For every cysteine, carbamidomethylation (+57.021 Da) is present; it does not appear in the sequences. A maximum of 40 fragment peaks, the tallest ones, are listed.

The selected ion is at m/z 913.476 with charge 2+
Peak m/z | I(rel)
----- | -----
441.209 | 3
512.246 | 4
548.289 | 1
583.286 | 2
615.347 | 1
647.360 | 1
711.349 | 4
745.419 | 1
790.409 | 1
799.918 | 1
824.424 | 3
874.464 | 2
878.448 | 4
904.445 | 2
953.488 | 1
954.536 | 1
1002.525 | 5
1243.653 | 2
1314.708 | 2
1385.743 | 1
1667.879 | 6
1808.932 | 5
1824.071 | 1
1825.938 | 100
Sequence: ASGPGAAAQIQEVK[hydroxyisobutyryl]EQR
P(correct): 85%
Other contenders: something else, 15%
Calculated monoisotopic mass: 1824.9330 Da | Bonds covered: 8 of 16 | Protein match: Band 3 anion transport protein (Slc4a1, P04919) | Taxon: Mus musculus
Fragment ions: b6 = 441.209, b7 = 512.246, b8 = 583.286, b9 = 711.349, y5 = 745.419, b10 = 824.424, y6 = 874.464, y7 = 1002.525, y9 = 1243.653, y10 = 1314.708, y11 = 1385.743, y15 = 1667.879, precursor = 1825.938

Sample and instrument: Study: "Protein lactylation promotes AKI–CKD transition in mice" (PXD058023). This one is from Mus musculus. Sample details: material: kidney. Digest: trypsin. Instrument of acquisition: timsTOF Pro. Fragments with a clear isotope pattern were recalculated as singly charged ions.